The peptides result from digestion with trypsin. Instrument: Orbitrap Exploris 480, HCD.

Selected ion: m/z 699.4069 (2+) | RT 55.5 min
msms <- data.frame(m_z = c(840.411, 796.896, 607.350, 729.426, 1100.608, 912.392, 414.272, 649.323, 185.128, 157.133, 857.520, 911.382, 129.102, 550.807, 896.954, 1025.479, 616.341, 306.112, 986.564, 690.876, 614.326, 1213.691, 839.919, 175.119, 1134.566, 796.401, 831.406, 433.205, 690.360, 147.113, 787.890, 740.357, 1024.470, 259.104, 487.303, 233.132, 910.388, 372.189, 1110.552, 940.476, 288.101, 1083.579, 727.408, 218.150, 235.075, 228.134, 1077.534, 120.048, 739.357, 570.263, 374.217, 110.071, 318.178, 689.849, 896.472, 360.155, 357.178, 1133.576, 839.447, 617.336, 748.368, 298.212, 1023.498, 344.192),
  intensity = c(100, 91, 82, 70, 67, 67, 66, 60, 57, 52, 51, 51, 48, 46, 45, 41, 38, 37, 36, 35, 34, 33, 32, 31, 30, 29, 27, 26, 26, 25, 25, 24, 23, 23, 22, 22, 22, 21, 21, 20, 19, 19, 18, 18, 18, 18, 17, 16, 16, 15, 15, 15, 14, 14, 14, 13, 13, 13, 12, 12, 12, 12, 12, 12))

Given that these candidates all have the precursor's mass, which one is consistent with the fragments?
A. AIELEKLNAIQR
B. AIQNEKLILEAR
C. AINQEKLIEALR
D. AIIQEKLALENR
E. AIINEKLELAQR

The answer is E, AIINEKLELAQR. The number of matched b and y ions is 5 for A, 4 for B, 4 for C, 7 for D and 13 for E.

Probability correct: 99%
Annotation: 157.133 a2; 175.119 y1; 185.128 b2; 298.212 b3; 357.178 internal INE; 374.217 y3; 487.303 y4; 550.807 y9++; 607.350 y10++; 616.341 y5; 729.426 y6; 857.520 y7; 986.564 y8; 1083.579 y9-NH3; 1100.608 y9; 1213.691 y10
Probable second peptide in the scan: GSNLIGDAAYEER [z=2] - 259.104 b3; 372.189 b4; 433.205 y3; 910.388 y8